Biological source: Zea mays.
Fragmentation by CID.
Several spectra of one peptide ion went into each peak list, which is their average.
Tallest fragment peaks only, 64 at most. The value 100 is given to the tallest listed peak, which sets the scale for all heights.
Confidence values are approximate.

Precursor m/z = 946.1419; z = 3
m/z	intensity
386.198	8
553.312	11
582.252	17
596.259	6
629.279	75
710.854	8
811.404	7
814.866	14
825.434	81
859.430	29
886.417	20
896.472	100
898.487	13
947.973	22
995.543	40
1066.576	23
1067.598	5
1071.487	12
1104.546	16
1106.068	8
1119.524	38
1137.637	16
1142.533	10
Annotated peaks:
| m/z | ion |
|---|---|
| 386.198 | b5 |
| 629.279 | b8 |
| 825.434 | y7 |
| 859.430 | y17 2+ |
| 896.472 | y8 |
| 995.543 | y9 |
| 1066.576 | y10 |
| 1067.598 | y10 M+1 |
| 1104.546 | y22 2+ |
| 1119.524 | b13 |
Interpretation: TAAAAAGDPPPQAPPADEAAAVAPDEPVLR
How sure: fairly confident
Modifications: none
Theoretical neutral mass: 2835.4039 Da
Intensity explained: 72%
Backbone bonds with an ion: 7 of 29
Order taken from the database: T1-A5, A6-D8, P9-A13, P14-A20, P24-R30